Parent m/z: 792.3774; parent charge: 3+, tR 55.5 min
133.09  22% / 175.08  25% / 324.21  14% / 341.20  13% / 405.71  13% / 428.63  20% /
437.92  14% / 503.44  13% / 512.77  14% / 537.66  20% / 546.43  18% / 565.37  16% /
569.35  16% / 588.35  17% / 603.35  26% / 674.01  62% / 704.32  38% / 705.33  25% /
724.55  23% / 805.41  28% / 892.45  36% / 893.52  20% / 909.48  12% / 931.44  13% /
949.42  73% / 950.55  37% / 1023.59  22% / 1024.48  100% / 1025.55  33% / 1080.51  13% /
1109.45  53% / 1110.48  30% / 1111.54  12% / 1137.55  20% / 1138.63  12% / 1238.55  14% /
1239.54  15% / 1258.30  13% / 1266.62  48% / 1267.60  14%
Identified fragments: 175.08: y1 | 603.35: y5 | 704.32: y6 | 805.41: y7 | 892.45: y8 | 949.42: y9 | 1109.45: y10 | 1238.55: y11 | 324.21: b3 | 565.37: b5 | 909.48: b9 | 1024.48: b10 | 512.77: b10++ | 1137.55: b11 | 569.35: b11++ | 1266.62: b12 | 931.44: y9-H2O | 893.52: y8 isotope | 950.55: y9 isotope | 1025.55: b10 isotope | 1110.48: y10 isotope | 1138.63: b11 isotope | 1267.60: b12 isotope
ID: IPLIQN[Deamidated]GTADLEC[Carbamidomethyl]GSTTNNAER
Posterior probability: 90%
Formula: C96H159N29O39S; Error: +1.4 ppm; Matched intensity: 67%; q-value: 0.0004; Order not shown by the fragments: I1-L3, I4-Q5, N6-A9, N18-E21

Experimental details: The digestion used trypsin. Fragmentation: HCD; instrument: Orbitrap Fusion. The fragment scans are low resolution (about ±0.5 m/z).